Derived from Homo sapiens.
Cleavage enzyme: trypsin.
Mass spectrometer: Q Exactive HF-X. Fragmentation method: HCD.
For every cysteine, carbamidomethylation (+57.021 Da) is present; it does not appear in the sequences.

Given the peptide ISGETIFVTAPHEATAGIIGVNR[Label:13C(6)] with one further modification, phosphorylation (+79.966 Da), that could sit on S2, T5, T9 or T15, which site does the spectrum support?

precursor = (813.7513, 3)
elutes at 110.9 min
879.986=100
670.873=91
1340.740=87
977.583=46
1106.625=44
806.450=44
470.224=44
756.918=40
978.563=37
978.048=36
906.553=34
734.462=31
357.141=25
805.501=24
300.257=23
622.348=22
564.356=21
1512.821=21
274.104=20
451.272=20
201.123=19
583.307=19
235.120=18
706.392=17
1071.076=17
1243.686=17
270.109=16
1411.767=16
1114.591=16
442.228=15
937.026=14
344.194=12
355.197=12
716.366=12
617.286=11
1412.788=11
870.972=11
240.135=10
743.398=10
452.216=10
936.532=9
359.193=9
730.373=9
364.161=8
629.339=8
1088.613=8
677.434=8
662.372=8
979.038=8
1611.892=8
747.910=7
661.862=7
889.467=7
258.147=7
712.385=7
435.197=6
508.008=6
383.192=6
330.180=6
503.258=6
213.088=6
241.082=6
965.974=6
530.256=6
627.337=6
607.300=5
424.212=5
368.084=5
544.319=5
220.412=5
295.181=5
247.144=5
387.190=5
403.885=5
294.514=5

ISGET[Phospho]IFVTAPHEATAGIIGVNR[Label:13C(6)], with T5 as the site. For b2 at 201.123, b3 at 258.147 and b4 at 387.190, T5 gives a match and placement on S2 gives none. There is a fit between y15++ at 756.918, y16++ at 806.450 and y17++ at 879.986 and T5, and none between y15++ at 756.918, y16++ at 806.450 and y17++ at 879.986 and T9. The ions y13++ at 670.873, y17++ at 879.986 and y13 at 1340.740 fit T5 and not T15.

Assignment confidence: high, 99%
Ions assigned:
b2 201.123
PH internal 235.120
b3-H2O 240.135
FV internal 247.144
b3 258.147
SGE internal 274.104
y2 295.181
a4 359.193
PHE internal 364.161
GET[Phospho] internal 368.084
b4 387.190
APHE internal 435.197
y4 451.272
b5-H3PO4 470.224
y5 564.356
b6-H3PO4 583.307
y12++ 622.348
y13-H2O++ 661.862
y13++ 670.873
y6 677.434
y14++ 706.392
b7-H3PO4 730.373
y7 734.462
y15-H2O++ 747.910
y15++ 756.918
y8 805.501
y16++ 806.450
y17-H2O++ 870.972
y17++ 879.986
b18-H3PO4++ 889.467
y9 906.553
y18++ 936.532
y18++ isotope 937.026
y10 977.583
y19-H3PO4++ 978.048
y21-H3PO4++ 1071.076
y11-H2O 1088.613
y11 1106.625
y22-H3PO4++ 1114.591
y12 1243.686
y13 1340.740
y14 1411.767
y15 1512.821
y16 1611.892